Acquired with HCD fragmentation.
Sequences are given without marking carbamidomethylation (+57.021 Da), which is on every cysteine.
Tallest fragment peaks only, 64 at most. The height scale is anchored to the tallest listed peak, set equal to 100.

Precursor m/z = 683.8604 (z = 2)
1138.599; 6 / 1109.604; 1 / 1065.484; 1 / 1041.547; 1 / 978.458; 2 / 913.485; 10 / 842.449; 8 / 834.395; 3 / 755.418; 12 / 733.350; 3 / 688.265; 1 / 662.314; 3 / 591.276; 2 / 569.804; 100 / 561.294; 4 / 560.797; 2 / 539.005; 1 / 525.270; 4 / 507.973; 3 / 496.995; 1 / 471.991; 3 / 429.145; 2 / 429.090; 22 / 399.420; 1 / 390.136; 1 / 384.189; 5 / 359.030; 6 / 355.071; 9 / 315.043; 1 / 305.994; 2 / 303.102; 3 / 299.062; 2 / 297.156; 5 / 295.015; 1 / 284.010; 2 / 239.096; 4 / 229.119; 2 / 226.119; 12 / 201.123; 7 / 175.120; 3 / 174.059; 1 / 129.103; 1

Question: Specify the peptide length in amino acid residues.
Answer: Residues: 12.

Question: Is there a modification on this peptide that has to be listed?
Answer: No, there is none to report.

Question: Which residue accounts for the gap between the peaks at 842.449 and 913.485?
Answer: A difference of 71.036 is observed; it matches alanine (A), residue mass 71.037.

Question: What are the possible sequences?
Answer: DIPQASPQQVQR - confident, 99%

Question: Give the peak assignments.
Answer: 175.120 (y1), 201.123 (a2), 226.119 (internal-PQ), 229.119 (b2), 297.156 (internal-PQA), 384.189 (internal-PQAS), 525.270 (b5), 560.797 (y10-H2O^2), 561.294 (y10-NH3^2), 569.804 (y10^2), 755.418 (y6), 842.449 (y7), 913.485 (y8), 1041.547 (y9), 1138.599 (y10)

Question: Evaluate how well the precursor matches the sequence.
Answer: By calculation the m/z is 683.8573, which means an error of +4.5 ppm.

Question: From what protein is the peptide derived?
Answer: 2-hydroxyacyl-CoA lyase 2 (ILVBL, A1L0T0), residues 264 to 275.